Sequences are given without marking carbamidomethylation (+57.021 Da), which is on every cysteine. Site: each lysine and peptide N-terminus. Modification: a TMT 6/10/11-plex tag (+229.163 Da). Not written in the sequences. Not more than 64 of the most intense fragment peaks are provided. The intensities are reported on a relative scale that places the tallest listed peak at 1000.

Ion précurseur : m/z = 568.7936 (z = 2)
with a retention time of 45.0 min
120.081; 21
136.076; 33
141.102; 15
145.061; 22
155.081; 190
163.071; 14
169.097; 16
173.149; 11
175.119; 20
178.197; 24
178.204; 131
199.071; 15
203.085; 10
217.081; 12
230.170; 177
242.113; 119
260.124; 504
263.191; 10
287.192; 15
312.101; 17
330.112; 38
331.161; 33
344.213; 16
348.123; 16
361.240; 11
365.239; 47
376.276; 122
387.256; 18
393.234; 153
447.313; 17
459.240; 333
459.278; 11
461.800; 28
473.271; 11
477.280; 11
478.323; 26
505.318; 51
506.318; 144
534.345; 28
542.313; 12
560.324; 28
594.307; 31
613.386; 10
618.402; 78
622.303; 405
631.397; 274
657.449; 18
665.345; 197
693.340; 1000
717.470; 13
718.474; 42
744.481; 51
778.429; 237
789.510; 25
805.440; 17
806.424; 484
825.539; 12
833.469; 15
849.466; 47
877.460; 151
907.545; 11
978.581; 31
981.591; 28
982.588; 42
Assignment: GGDYALAPGS
Chance of being right: 0.99
Formula: C47[13C]4H78N11[15N]O17; Mass error: +1.2 ppm; Intensity explained: 70%; Bond coverage: 8 of 9; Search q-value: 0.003; Order not fixed by the main ion series: G9-S10
Peak labels: imm Y at 136.076, int(AP-28) at 141.102, y2-18 at 145.061, int(PG) at 155.081, y2 at 163.071, int(AP) at 169.097, whole tag at 230.170, y3-18 at 242.113, y3 at 260.124, b1 at 287.192, y4 at 331.161, b2 at 344.213, b3 at 459.240, a4 at 594.307, b4 at 622.303, a5 at 665.345, b5 at 693.340, a6 at 778.429, b6 at 806.424, a7 at 849.466, b7 at 877.460

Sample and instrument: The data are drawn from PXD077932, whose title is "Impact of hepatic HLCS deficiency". organism=Mus musculus. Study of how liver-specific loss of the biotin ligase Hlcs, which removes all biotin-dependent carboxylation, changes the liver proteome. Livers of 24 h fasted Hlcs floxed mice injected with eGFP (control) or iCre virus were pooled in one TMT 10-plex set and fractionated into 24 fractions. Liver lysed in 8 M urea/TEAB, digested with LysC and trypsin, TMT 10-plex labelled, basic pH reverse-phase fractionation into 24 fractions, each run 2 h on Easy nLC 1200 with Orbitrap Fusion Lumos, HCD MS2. Experimental condition: run type: fraction series; material: liver; genotype: Hlcs floxed; time: 24 h fasted; tmt mix: eGFP-injected control and iCre-injected Hlcs liver knockout; fraction: 23. Protein cleavage by trypsin. Instrument: Orbitrap Fusion Lumos, HCD.